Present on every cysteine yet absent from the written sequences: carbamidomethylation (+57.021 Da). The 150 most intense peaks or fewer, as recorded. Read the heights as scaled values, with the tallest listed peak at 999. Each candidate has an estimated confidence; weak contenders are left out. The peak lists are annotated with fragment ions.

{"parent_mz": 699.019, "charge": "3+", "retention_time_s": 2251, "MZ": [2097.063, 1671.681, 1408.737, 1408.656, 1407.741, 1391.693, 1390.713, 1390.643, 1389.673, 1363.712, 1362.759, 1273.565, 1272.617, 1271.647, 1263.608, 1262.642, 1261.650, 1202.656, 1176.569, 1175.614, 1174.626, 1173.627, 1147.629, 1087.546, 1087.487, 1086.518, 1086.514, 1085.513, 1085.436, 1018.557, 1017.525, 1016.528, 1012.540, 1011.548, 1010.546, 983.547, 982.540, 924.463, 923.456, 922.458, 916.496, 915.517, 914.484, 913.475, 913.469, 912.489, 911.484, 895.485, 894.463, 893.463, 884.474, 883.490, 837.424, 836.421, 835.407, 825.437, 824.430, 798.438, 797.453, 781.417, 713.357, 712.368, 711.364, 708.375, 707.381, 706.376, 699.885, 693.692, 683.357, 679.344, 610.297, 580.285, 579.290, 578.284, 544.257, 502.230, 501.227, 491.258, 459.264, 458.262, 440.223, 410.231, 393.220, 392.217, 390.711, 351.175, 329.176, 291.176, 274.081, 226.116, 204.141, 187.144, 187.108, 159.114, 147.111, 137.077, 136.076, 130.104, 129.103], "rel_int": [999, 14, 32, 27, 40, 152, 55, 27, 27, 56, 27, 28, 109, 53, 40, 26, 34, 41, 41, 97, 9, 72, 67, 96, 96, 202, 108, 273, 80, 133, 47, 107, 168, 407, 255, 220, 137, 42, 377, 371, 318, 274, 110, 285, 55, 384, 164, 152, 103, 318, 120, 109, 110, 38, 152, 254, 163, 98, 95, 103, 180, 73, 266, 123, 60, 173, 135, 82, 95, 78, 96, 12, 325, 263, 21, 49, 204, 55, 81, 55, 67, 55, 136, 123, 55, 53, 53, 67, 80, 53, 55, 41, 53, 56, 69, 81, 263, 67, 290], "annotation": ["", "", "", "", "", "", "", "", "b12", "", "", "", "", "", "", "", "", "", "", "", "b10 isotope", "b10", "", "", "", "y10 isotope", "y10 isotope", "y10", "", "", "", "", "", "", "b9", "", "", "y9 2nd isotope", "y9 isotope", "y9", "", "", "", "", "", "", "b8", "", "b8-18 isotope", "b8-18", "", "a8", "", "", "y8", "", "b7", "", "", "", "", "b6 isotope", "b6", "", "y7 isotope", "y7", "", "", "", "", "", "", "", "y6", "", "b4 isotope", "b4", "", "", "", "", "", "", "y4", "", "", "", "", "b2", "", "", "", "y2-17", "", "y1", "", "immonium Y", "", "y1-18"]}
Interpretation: (+42.01)-ACARPLISVYSEKGETSGK (99%)
PTMs: acetylation on the N-terminus
Calculated mass: 2094.0416 Da
Matched intensity: 37%
Measured neutral mass: 2094.035 Da

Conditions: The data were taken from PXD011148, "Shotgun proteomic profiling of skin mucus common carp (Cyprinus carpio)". Biological source: Cyprinus carpio. Enzymatic digestion was performed using trypsin. Instrument used: TripleTOF 5600.